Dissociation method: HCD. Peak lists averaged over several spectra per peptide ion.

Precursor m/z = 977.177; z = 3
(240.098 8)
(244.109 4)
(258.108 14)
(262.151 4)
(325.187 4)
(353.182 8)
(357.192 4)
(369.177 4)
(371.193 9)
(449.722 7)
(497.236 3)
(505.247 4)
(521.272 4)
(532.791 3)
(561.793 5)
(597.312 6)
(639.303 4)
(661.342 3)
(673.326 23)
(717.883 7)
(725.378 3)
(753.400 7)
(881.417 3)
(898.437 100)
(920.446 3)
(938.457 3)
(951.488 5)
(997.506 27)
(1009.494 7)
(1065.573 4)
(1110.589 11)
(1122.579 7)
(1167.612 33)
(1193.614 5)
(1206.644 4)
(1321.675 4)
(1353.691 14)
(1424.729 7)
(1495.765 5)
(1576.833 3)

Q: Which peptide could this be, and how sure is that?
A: EQLPAAEQAALAQLAAWGIVPQPANESR - 99%

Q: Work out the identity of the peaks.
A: 262.151 = y2, 673.326 = y6, 898.437 = y8, 449.722 = y8²⁺, 997.506 = y9, 1110.589 = y10, 1167.612 = y11, 1353.691 = y12, 1424.729 = y13, 1495.765 = y14, 258.108 = b2, 371.193 = b3, 938.457 = b9, 1009.494 = b10, 1122.579 = b11, 1193.614 = b12, 1321.675 = b13, 1576.833 = b16, 881.417 = y8-NH3, 240.098 = b2-H2O, 353.182 = b3-H2O, 521.272 = b5-H2O, 920.446 = b9-H2O, 244.109 = internal WG, 325.187 = internal VPQ, 357.192 = internal WGI, 369.177 = internal PAAE, 497.236 = internal PAAEQ

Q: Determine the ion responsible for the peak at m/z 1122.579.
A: Assignment for m/z 1122.579: b11, i.e. the first 11 residues (EQLPAAEQAAL), charge 1+.

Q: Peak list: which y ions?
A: y2, y6, y8, y9, y10, y11, y12, y13 and y14.

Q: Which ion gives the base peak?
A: Peak at m/z 898.437, assigned y8: the last 8 residues (PQPANESR), charge 1+.